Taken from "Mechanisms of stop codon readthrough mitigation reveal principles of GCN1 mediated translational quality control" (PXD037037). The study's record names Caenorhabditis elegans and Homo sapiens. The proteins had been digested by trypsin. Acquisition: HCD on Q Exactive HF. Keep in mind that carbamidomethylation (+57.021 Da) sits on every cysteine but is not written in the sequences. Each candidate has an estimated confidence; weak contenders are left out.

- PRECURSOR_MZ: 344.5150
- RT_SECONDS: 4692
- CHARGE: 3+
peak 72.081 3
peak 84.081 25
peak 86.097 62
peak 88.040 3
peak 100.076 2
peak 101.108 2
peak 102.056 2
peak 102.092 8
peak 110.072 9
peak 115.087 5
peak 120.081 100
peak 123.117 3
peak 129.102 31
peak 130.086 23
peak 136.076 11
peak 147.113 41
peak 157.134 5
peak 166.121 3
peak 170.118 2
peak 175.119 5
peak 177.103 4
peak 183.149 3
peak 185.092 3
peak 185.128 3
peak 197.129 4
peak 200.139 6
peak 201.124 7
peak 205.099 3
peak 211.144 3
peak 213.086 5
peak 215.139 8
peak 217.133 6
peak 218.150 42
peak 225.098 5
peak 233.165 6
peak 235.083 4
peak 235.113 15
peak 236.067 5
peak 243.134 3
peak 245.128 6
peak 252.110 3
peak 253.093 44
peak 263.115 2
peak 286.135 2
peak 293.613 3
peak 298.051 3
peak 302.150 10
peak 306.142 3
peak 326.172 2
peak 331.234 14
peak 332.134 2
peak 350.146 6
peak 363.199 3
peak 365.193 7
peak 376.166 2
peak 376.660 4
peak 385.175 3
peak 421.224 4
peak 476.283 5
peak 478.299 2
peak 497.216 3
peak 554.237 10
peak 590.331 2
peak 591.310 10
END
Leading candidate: DHPFGFIAK
Posterior probability: 99%
PTMs: none | Chemical formula: C50H70N12O12 | Precursor error: -0.4 ppm | Backbone bonds with an ion: 7 of 8 | Source protein: SUMO-conjugating enzyme UBC9 (ubc-9, Q95017) | Protein positions: 19-27 | Precursor neutral mass: 1030.523 Da
Fragment annotation:
  120.081 immonium F
  86.097 immonium L/I
  253.093 b2
  218.150 y2
  147.113 y1
  129.102 y1-H2O
  84.081 immonium K-NH3
  130.086 y1-NH3
  331.234 y3
  302.150 int PFG
  554.237 b5
  110.072 immonium H
  201.124 y2-NH3
  200.139 y2-H2O
  245.128 int PF
  350.146 b3
  217.133 int PF-CO
  225.098 a2
  157.134 int IA-CO
  235.083 b2-H2O
  166.121 y3++
  185.128 int IA
  88.040 a1
  497.216 b4
  332.134 b3-H2O
  478.299 y4
  101.108 immonium K